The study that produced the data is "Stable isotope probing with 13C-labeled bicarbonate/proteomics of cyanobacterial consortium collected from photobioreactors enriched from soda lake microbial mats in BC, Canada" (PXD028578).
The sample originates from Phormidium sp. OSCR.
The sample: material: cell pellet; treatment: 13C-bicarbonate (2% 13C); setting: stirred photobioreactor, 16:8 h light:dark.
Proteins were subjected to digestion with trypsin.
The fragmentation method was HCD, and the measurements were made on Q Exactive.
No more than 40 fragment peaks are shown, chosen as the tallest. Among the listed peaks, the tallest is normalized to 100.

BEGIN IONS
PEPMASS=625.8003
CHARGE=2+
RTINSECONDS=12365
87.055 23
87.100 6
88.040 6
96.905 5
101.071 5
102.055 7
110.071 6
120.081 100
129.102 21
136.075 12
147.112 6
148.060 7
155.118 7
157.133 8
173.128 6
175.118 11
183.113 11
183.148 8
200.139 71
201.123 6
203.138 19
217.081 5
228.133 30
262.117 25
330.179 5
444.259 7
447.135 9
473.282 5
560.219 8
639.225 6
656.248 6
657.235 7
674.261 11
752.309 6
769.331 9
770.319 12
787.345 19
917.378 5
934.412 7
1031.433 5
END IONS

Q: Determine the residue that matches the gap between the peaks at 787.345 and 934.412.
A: That is a gap of 147.067, so it matches phenylalanine (F) (residue mass 147.068).

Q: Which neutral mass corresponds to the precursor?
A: It is 1249.586 Da, since (m/z − 1.00728) × 2 gives that value.

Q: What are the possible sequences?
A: NLTDDDLFNIA, probability 0.99

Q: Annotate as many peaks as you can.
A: 87.055 [a1], 88.040 [immonium D], 120.081 [immonium F], 200.139 [a2], 203.138 [y2], 217.081 [int(TD)], 228.133 [b2], 262.117 [int(FN)], 447.135 [int(TDDD)], 656.248 [b6-H2O], 657.235 [b6-NH3], 674.261 [b6], 769.331 [b7-H2O], 770.319 [b7-NH3], 787.345 [b7], 917.378 [b8-NH3], 934.412 [b8], 1031.433 [b9-NH3]

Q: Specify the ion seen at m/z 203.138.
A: Assignment for m/z 203.138: y2, i.e. the last 2 residues (IA), charge 1+.

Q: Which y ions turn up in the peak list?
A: y2.

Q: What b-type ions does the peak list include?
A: b2, b6, b7 and b8.

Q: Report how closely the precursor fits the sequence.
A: The calculated value is m/z 625.7986, and the resulting error is +2.7 ppm.